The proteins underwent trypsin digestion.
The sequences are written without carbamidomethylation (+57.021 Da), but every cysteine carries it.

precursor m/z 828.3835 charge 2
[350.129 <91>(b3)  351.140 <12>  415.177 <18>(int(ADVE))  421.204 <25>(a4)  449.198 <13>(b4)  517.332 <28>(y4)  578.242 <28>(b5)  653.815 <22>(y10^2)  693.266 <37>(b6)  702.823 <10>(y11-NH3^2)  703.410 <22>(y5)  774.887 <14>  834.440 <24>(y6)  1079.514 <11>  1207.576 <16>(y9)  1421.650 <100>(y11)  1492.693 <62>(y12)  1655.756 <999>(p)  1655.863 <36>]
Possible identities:
1. YADVEDEMWELKK - 0.99
Elemental formula: C74H110N16O25S
Calculated mass: 1654.7549 Da
Precursor mass error: -1.5 ppm
Share of listed intensity explained: 95%
Neutral mass: 1654.752 Da
Stretches of unproven order: E10-K13